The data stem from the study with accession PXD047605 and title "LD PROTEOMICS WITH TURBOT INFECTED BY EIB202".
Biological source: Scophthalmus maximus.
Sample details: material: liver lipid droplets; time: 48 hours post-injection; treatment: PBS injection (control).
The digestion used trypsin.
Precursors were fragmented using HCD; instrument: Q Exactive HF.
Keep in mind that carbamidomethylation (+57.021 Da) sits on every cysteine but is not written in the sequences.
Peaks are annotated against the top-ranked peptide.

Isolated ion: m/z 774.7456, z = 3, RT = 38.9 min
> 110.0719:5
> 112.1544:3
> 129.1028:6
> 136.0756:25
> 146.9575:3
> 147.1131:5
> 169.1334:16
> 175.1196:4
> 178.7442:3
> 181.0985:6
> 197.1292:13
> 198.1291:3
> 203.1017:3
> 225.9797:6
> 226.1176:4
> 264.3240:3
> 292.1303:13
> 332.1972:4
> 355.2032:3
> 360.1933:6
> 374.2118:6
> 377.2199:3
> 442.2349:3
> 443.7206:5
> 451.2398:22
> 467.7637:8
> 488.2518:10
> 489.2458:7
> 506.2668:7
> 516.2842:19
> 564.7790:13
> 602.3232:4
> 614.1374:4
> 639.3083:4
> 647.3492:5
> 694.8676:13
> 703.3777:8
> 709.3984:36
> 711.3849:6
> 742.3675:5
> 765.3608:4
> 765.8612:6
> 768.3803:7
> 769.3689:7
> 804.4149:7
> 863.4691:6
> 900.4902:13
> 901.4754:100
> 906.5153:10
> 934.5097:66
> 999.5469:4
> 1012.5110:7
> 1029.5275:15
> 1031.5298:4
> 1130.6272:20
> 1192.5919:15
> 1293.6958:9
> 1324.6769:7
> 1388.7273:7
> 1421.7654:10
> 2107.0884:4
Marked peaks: 175.1196 -> y1, 374.2118 -> y3, 489.2458 -> y4, 602.3232 -> y5, 703.3777 -> y6, 804.4149 -> y7, 901.4754 -> y8, 451.2398 -> y8++, 1029.5275 -> y9, 1192.5919 -> y10, 1388.7273 -> y12, 694.8676 -> y12++, 709.3984 -> b7, 355.2032 -> b7++, 863.4691 -> b9, 934.5097 -> b10, 467.7637 -> b10++, 516.2842 -> b11++, 1130.6272 -> b12, 1293.6958 -> b13, 647.3492 -> b13++, 1421.7654 -> b14, 711.3849 -> b14++, 442.2349 -> y8-H2O++, 1012.5110 -> y9-NH3, 506.2668 -> y9-H2O++, 906.5153 -> a10, 169.1334 -> int(PV-CO), 197.1292 -> int(PV), 203.1017 -> int(TT), 226.1176 -> int(QP), 292.1303 -> int(YQ), 360.1933 -> int(PVY), 488.2518 -> int(PVYQ), 136.0756 -> imm. Y
Proposed sequence: GRPALVDPGAPVYQPTTLN(deam)AQR
ID confidence: 95%
PTMs: deamidation on N19
Molecular formula: C102H164N30O32
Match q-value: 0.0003
Precursor neutral mass: 2321.215 Da
Residues whose order the peaks leave open: G1-D7, P8-G9, A20-Q21